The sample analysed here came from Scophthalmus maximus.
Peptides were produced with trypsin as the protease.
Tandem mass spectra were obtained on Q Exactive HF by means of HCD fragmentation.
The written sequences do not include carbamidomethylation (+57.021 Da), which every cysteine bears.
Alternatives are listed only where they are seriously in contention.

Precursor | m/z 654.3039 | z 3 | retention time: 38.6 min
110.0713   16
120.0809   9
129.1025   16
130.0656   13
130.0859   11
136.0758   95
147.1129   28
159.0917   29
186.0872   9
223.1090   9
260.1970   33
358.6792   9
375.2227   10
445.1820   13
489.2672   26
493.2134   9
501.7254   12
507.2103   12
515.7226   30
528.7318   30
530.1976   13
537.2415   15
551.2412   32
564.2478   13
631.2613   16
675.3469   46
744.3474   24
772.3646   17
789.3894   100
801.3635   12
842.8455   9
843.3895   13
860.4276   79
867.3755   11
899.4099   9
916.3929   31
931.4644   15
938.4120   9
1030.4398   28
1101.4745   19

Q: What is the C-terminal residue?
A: Lysine, K.

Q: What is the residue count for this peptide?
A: Residues: 17.

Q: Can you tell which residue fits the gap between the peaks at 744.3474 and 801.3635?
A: For a gap of 57.0161, the match is glycine (G), with residue mass 57.0215.

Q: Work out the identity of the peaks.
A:
H immonium: 110.0713
y(1)-H2O+: 129.1025
y(1)-NH3+: 130.0859
Y immonium: 136.0758
y(1)+: 147.1129
W immonium: 159.0917
int(NA): 186.0872
a(2)+: 223.1090
y(2)+: 260.1970
y(3)+: 375.2227
b(4)+: 445.1820
y(4)+: 489.2672
b(9)-NH3++: 507.2103
b(9)++: 515.7226
int(NWND): 530.1976
b(10)++: 551.2412
b(5)+: 631.2613
y(5)+: 675.3469
b(6)+: 744.3474
y(6)-NH3+: 772.3646
y(6)+: 789.3894
b(7)+: 801.3635
b(15)-NH3++: 842.8455
y(7)+: 860.4276
b(8)+: 916.3929
y(8)+: 931.4644
b(9)+: 1030.4398
b(10)+: 1101.4745

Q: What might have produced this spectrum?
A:
* YSGHWLGDNAANWNDIK, 99%

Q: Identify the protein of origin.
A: alpha-glucosidase (si, A0A8D3C296), residues 583 to 599 (not unique: other genes encoding it, 2).

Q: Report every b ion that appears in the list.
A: b4, b5, b6, b7, b8, b9 and b10.

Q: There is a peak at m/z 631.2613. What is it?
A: mz=631.2613; ion=b(5)+; description=the first 5 residues (YSGHW), charge 1+